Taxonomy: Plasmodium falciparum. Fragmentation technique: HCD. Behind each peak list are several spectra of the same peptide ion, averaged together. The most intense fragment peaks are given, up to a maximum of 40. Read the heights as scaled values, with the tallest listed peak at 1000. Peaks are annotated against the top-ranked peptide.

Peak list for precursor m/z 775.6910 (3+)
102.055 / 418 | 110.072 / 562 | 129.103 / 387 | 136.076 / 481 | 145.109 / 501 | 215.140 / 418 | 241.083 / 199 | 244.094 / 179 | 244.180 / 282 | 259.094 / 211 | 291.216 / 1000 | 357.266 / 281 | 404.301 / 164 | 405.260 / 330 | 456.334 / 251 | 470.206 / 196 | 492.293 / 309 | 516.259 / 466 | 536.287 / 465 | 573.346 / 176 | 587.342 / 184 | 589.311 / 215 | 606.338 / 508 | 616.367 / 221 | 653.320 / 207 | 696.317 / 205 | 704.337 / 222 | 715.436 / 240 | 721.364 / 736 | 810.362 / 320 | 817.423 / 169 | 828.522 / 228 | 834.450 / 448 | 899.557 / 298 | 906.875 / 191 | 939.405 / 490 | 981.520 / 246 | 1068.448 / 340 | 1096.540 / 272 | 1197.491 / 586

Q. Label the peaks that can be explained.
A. y1+ at 291.216 | y2+ at 405.260 | y3+ at 492.293 | y4+ at 606.338 | y5+ at 721.364 | y6+ at 834.450 | y7+ at 981.520 | b3+ at 536.287 | b4+ at 696.317 | b5+ at 810.362 | b6+ at 939.405 | b7+ at 1068.448 | b8+ at 1197.491 | y4-NH3+ at 589.311 | y5-NH3+ at 704.337 | y6-NH3+ at 817.423 | internal EE-H2O at 241.083 | internal NE at 244.094 | internal EE at 259.094 | imm(E) at 102.055 | imm(Y) at 136.076 | intact tag at 145.109

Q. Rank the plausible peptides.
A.
1. (+144.10)-IYDC(+57.02)NEEEFFLDNSNK(+144.10) (very strong, 99%)